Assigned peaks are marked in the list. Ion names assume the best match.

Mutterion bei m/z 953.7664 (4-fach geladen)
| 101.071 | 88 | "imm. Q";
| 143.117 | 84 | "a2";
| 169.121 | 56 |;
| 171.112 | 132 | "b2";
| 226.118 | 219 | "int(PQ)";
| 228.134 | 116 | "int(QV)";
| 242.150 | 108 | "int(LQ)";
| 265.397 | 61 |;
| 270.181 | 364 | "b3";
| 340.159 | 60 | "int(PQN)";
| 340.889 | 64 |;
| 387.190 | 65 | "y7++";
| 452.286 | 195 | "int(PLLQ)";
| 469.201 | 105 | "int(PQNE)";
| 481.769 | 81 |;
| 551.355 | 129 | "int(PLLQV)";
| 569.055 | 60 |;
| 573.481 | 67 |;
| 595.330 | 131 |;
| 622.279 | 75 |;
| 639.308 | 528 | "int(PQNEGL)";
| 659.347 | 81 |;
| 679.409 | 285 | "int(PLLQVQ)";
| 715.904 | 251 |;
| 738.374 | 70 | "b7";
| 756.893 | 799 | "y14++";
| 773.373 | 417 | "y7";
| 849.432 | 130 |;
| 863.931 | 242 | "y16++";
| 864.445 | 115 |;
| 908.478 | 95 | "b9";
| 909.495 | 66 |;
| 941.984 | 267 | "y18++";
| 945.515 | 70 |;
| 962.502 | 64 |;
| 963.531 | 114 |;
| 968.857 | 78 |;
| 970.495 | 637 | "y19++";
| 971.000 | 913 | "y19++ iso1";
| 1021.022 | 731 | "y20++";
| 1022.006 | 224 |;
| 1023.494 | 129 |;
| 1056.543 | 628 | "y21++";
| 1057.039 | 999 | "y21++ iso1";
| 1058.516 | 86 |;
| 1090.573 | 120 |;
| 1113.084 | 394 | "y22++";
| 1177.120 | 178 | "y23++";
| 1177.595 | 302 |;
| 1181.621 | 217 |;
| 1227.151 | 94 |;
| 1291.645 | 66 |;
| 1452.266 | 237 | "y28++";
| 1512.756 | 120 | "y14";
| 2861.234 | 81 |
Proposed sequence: GLVPQNEGLPLLQVQLATGGVVDPVHGVHLPQAAAC(cam)R at M+1
How sure: 90%
Next best: none close
Cleavages seen: 13 of 36
Residues the ladder does not order: G1-L2, P4-E7, G8-L9, P10-V14, G20-V21, V22-D23, P24-L30, P31-R37

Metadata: The biological source of the sample is Homo sapiens. Conditions of this sample: fraction: 08. For digestion, trypsin was used. Fragmentation mode: HCD.